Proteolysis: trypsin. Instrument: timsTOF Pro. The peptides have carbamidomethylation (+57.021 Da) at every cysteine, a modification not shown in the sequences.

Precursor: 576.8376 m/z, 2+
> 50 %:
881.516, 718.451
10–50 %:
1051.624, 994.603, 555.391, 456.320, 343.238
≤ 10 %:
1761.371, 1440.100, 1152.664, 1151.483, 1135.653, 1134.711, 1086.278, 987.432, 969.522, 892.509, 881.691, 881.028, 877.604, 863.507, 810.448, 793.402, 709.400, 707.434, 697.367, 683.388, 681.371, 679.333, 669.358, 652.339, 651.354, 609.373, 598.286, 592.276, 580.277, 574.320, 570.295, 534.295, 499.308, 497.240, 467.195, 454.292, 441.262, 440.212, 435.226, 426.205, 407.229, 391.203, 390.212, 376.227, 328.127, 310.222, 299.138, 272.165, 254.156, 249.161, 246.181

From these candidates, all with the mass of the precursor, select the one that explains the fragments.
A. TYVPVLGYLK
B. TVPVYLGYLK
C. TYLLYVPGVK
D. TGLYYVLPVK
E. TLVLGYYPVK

D
Matched b and y ions stand at 1 for A, 1 for B, 2 for C, 14 for D and 5 for E.

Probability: 0.99
What each peak is:
246.181	y_2
343.238	y_3
456.320	y_4
555.391	y_5
718.451	y_6
881.516	y_7
441.262	y_7 2+
994.603	y_8
1051.624	y_9
272.165	b_3
435.226	b_4
598.286	b_5
697.367	b_6
810.448	b_7
254.156	b_3-H2O
580.277	b_5-H2O
407.229	a_4
570.295	a_5
376.227	internal YVL
426.205	internal YYV
497.240	internal GLYY